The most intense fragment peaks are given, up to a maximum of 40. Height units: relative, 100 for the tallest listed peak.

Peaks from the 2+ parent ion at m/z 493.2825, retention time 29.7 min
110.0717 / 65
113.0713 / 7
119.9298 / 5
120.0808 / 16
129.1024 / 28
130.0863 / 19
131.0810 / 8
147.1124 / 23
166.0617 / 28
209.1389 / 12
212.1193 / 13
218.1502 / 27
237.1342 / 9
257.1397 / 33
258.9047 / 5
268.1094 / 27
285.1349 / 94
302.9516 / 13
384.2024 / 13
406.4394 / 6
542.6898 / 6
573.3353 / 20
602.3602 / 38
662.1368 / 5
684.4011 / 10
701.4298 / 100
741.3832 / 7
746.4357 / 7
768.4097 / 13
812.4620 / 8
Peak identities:
147.11,y1 +K
218.15,y2 +A
602.36,y5 +IRD
701.43,y6 +V
285.13,b2 +FH
384.20,b3 +V
768.41,b6 +IRD
129.10,y1-H2O
130.09,y1-NH3
684.40,y6-NH3
257.14,a2
209.14,internal HV-CO
237.13,internal HV
110.07,Imm-H
120.08,Imm-F
Peptide: FHVIRDAK, very likely, 95%
Mods: none | Mass error: -0.1 ppm | Backbone bonds with an ion: 4 of 7 | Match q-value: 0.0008 | Protein match: Stabilin-2 (STAB2, Q8WWQ8) | Location: 1813-1820 | Species: Homo sapiens | Observed mass: 984.550 Da | Order not shown by the fragments: F1-H2, I4-D6

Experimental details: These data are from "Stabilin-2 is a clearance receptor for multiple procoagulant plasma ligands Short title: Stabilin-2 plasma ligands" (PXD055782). Sample organism: Homo sapiens. The sample: material: cultured cells incubated with human plasma; treatment: human plasma and biotin (TurboID proximity labeling); extract: streptavidin pull-down of biotinylated proteins. The protease used was trypsin. Recorded with HCD fragmentation (instrument: Q Exactive).